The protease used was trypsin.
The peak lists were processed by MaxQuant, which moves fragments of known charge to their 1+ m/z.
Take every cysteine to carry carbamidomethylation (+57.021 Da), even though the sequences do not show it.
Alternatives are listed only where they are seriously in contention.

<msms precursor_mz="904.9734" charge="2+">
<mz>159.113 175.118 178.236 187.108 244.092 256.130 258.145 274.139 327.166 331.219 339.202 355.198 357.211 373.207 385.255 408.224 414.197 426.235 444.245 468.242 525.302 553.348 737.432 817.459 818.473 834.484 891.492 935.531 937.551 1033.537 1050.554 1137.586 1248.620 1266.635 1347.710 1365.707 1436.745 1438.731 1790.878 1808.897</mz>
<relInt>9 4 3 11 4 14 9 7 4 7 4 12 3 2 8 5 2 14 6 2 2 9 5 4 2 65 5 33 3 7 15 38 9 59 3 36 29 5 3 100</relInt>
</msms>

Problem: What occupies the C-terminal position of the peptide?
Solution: The residue is arginine (R).

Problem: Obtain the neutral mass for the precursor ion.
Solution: The value is 1807.932 Da, the product of (m/z − 1.00728) and 2.

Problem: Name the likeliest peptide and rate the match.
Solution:
- SVSVAVESDTPPSPAPLR, 99%

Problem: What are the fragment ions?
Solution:
159.113  a2
175.118  y1
187.108  b2
256.130  b3-H2O
258.145  SVA internal
274.139  b3
355.198  b4-H2O
357.211  VSVA internal
373.207  b4
385.255  y3
426.235  b5-H2O
444.245  b5
525.302  b6-H2O
553.348  y5
737.432  y7
817.459  y8-NH3
834.484  y8
935.531  y9
1033.537  y10-NH3
1050.554  y10
1137.586  y11
1248.620  y12-H2O
1266.635  y12
1347.710  y13-H2O
1365.707  y13
1436.745  y14

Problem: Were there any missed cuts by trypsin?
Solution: No missed cleavages.

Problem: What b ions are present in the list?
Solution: b2, b3, b4 and b5.

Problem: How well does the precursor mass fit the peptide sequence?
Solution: The error is +0.4 ppm relative to the theoretical m/z of 904.9731.